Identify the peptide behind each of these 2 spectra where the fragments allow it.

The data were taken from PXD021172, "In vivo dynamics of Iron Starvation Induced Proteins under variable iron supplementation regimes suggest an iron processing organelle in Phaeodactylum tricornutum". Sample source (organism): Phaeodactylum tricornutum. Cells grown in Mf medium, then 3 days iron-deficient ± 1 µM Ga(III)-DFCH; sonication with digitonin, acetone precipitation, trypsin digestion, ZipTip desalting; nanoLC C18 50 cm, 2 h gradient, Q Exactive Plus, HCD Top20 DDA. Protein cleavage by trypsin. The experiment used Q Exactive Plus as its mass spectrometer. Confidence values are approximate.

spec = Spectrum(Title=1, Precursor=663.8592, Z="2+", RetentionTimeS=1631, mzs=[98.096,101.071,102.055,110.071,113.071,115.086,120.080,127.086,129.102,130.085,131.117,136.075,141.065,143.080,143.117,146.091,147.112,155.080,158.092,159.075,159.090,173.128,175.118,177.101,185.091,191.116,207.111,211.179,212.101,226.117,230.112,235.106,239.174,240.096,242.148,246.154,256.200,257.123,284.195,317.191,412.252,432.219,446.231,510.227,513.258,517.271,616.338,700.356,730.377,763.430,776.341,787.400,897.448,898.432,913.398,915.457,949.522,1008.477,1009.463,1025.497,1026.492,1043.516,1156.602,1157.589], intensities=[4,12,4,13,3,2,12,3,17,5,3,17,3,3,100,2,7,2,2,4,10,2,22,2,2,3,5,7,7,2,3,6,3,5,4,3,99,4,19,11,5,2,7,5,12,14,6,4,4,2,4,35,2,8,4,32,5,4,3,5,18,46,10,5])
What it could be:
1. [Carbamidomethyl]-LLQQGNVAEAAR, probability 80%
Neutral mass: 1325.704 Da
Fragment matches:
101.07 → Q immonium
102.06 → E immonium
115.09 → int AA-CO
143.08 → int AA
143.12 → a(1)
158.09 → y(1)-NH3
175.12 → y(1)
242.15 → int LQ
246.15 → y(2)
256.20 → a(2)
257.12 → int QQ
284.20 → b(2)
317.19 → y(3)
412.25 → b(3)
446.23 → y(4)
513.26 → y(10)-H2O++
517.27 → y(5)
616.34 → y(6)
730.38 → y(7)
787.40 → y(8)
897.45 → y(9)-H2O
898.43 → y(9)-NH3
915.46 → y(9)
1025.50 → y(10)-H2O
1026.49 → y(10)-NH3
1043.52 → y(10)
1156.60 → y(11)

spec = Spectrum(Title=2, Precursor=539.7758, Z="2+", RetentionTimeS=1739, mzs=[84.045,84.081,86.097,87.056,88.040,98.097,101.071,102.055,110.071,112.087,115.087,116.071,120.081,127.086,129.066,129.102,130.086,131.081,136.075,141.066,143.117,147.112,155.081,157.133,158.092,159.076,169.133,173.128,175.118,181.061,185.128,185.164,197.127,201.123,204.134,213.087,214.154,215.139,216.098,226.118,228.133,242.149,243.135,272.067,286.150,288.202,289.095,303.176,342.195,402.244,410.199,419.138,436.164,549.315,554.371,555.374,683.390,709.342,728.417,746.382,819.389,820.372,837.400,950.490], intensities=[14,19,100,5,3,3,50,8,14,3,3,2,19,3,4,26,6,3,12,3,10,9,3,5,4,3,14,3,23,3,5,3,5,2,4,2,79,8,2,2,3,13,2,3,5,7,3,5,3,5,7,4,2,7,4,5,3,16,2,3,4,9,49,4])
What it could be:
1. [Carbamidomethyl]-AIQC[Carbamidomethyl]FVQR, probability 85%
Error: -1.8 ppm; Explained intensity: 63%; Neutral mass: 1077.537 Da
Fragment matches:
84.05 → Q-NH3 immonium
86.10 → L/I immonium
101.07 → a(1)
112.09 → R-NH3 immonium
120.08 → F immonium
129.07 → b(1)
158.09 → y(1)-NH3
175.12 → y(1)
214.15 → a(2)
228.13 → int VQ
242.15 → b(2)
286.15 → y(2)-NH3
289.10 → int QC[Carbamidomethyl]
303.18 → y(2)
402.24 → y(3)
436.16 → int QC[Carbamidomethyl]F
549.32 → y(4)
709.34 → y(5)
820.37 → y(6)-NH3
837.40 → y(6)
950.49 → y(7)